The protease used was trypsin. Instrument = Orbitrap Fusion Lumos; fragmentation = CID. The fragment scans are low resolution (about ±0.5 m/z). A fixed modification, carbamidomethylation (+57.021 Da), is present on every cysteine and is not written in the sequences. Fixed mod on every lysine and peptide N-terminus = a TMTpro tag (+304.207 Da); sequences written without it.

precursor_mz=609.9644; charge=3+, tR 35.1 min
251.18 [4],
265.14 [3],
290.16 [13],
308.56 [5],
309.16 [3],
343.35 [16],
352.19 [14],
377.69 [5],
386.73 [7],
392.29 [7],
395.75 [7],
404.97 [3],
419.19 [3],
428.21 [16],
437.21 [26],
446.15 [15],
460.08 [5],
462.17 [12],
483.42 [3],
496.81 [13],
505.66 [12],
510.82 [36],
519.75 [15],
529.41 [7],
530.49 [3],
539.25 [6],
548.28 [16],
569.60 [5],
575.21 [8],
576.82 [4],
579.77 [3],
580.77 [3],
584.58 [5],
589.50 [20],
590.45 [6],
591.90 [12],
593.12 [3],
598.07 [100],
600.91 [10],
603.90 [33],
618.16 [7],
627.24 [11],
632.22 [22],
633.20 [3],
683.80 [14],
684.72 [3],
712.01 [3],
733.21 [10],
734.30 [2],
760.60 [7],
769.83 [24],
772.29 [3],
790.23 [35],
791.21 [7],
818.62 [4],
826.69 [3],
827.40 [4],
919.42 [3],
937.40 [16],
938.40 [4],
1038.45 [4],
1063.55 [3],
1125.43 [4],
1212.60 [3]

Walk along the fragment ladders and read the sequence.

Precursor m/z 609.9644 at 3+ works out to 1826.871 Da neutral mass.

y series, C-terminal residue first, counted from water plus a proton (19.018):
y2 290.16: +271.14 = tentatively D + R, order unknown
y3 404.97: +114.81 = D
y4 462.17: +57.20 = G
y5 575.21: +113.04 = L/I
y6 632.22: +57.01 = G
y7 733.21: +100.99 = T
y9 937.40: +204.19 = tentatively F + G, or G + M(+15.99), order unknown
y11 1125.43: +188.03 = tentatively G + M, or S + T, order unknown
y12 1212.60: +87.17 = S
Remainder from the last y ion to MH+: 615.28 = a gap, not read here

The b ladder begins at 1.007 (a proton) and is read from the N-terminus:
b1 392.29: +391.28 = S with the terminal +304.21
b2 529.41: +137.12 = H

From b 529.41, y 1212.60 and the neutral mass: 86.88 = S

Together the steps give SHSS{188.03}{204.19}TGLGD{271.14}, with each open stretch written as its mass. Mass does not tell L from I, so L stands for either.

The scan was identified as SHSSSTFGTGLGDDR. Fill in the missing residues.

188.03 Da is ST, whose residues add up to 188.080.
204.19 Da is FG, whose residues add up to 204.090.
271.14 Da is DR, whose residues add up to 271.128.
Peptide mass: 1826.872 Da (calculated).

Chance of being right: 99%
Fragment ions:
ion	m/z
b7-H2O++ or y10-H2O++	510.82
y8 or b5	790.23
p-H2O+++	603.90
b13++	769.83
y6	632.22
b8++	548.28
y9	937.40
y10++ or b7++	519.75
b6++	446.15
b11++	683.80
b4++	352.19
y2	290.16
y4	462.17
b10++	627.24
y7	733.21
y5	575.21
b2	529.41
b1	392.29
y9 13C	938.40
b14++	827.40
y11	1125.43
y6 13C	633.20
b2++	265.14
b2 13C	530.49
y3	404.97
y12	1212.60
y7 13C	734.30